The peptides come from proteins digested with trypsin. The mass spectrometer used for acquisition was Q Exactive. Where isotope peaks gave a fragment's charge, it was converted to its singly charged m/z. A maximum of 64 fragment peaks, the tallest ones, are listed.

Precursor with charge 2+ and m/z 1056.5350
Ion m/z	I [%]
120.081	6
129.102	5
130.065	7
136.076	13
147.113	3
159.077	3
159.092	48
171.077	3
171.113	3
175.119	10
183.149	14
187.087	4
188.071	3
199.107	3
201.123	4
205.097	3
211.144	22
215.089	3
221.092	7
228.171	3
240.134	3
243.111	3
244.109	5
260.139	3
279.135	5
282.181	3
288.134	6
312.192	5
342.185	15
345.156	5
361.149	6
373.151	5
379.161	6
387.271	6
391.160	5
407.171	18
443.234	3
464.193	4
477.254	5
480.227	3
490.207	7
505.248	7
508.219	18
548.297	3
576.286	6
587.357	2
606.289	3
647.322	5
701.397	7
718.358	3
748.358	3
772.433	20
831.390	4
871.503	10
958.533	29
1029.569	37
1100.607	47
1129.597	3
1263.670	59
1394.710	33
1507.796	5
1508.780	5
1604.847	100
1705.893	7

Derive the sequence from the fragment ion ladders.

At charge 2+, a precursor m/z of 1056.5350 gives a neutral mass of 2111.055 Da.

The y-ion series, read from the C-terminus, with a start of 19.018 (water plus a proton):
y1 175.119: +156.101 = R
y3 387.271: +212.152 = a mass that would fit L/I + V
y5 587.357: +200.086 = a mass that would fit A + E
y6 701.397: +114.040 = N
y7 772.433: +71.036 = A
y8 871.503: +99.070 = V
y9 958.533: +87.030 = S
y10 1029.569: +71.036 = A
y11 1100.607: +71.038 = A
y12 1263.670: +163.063 = Y
y13 1394.710: +131.040 = M
y14 1507.796: +113.086 = L/I
y15 1604.847: +97.051 = P
y16 1705.893: +101.046 = T
The whole peptide (MH+) lies 406.17 above the last y ion, matching residues not identified by this step

From a start of one proton (1.007), the b ions read from the N-terminal end:
b2 221.092: +220.085 = a mass that would fit G + Y
b3 407.171: +186.079 = W
b4 508.219: +101.048 = T
b6 718.358: +210.139 = a mass that would fit L/I + P

Sequence with mass gaps: [gap 220.085]WTPLMYAASVAN[gap 200.086][gap 212.152]R. L = Leu or Ile.

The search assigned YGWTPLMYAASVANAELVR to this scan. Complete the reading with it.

220.085 Da is YG, whose residues add up to 220.085.
200.086 Da is AE, whose residues add up to 200.080.
212.152 Da is LV, whose residues add up to 212.152.
Peptide mass: 2111.051 Da (calculated).

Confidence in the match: 0.99
Labelled peaks: Imm-Y (136.076), int(AS) (159.077), Imm-W (159.092), int(VA) (171.113), y1+ (175.119), int(PL-CO) (183.149), int(TP) (199.107), int(PL) (211.144), b2+ (221.092), int(GW) (244.109), int(WT-CO) (260.139), int(WT) (288.134), int(TPL) (312.192), int(PLM) (342.185), int(GWT) (345.156), y3+ (387.271), b3+ (407.171), int(TPLM) (443.234), a4+ (480.227), b4-H2O+ (490.207), int(PLMY) (505.248), b4+ (508.219), int(PLMYA) (576.286), y5+ (587.357), int(PLMYAA) (647.322), y6+ (701.397), b6+ (718.358), y7+ (772.433), b7-H2O+ (831.390), y8+ (871.503), y9+ (958.533), y10+ (1029.569), y11+ (1100.607), y12+ (1263.670), y13+ (1394.710), y14+ (1507.796), y15+ (1604.847), y16+ (1705.893)